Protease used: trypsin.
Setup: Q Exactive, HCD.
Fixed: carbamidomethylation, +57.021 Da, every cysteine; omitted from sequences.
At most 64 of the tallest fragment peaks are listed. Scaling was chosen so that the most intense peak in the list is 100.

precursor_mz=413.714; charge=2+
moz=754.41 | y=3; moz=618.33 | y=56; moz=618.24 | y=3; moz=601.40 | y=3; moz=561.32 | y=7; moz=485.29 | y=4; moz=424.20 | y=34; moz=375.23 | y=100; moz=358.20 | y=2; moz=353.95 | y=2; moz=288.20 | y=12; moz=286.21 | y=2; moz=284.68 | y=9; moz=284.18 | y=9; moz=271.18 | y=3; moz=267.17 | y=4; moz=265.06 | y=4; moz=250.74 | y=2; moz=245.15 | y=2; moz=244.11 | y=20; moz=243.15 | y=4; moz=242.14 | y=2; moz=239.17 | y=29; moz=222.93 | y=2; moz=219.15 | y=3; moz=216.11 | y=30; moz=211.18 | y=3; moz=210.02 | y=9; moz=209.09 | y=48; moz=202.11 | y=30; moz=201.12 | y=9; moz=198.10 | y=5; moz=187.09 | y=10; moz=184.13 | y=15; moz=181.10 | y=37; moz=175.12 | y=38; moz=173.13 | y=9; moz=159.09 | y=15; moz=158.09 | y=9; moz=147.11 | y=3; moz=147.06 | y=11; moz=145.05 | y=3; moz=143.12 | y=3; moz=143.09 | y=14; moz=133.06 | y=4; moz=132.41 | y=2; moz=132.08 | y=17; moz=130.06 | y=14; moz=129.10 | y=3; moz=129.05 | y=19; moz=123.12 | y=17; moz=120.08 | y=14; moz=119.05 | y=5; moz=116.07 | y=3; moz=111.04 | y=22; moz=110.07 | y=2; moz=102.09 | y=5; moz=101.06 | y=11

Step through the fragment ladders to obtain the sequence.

The 2+ precursor ion, m/z 413.714, has neutral mass 825.413 Da.

y ladder (C-terminus first), start = water + proton (19.018):
y1 175.12: +156.10 = R
y2 288.20: +113.08 = L/I
y3 375.23: +87.03 = S
y4 561.32: +186.09 = W
y5 618.33: +57.01 = G
Whole peptide (MH+) minus the last y ion: 208.09 = a gap (could be A + H, in either order)

What the steps support is {208.09}GWSLR; they leave the rest open. Any L could be I.

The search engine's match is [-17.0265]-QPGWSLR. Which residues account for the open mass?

Gap 208.09 -> [-17.0265]-QP (208.085)
Calculated mass 825.413 Da; observed 825.413 Da.

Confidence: firm
Matched peaks: {"175.12": "y1", "288.20": "y2", "375.23": "y3", "561.32": "y4", "618.33": "y5", "209.09": "b2", "158.09": "y1-NH3", "271.18": "y2-NH3", "181.10": "a2", "173.13": "int. SL-CO", "201.12": "int. SL", "216.11": "int. GW-CO", "244.11": "int. GW", "159.09": "Imm-W"}